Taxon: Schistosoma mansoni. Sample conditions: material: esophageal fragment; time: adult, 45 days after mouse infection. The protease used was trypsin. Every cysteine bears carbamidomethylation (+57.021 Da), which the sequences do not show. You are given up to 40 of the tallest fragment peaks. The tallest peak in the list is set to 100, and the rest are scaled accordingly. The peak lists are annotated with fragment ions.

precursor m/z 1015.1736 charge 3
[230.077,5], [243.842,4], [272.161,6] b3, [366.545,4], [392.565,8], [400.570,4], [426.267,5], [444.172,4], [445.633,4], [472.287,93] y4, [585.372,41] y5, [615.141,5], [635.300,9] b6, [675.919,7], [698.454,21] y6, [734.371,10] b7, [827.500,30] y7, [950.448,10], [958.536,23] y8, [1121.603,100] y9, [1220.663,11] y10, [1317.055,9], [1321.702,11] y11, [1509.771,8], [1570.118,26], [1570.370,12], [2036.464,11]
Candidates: {"TGIYEAVATNPLGSCSTTVYMEILPSIR": "fairly high"}
Theoretical neutral mass: 3042.5042 Da
Intensity explained: 74%
Observed mass: 3042.499 Da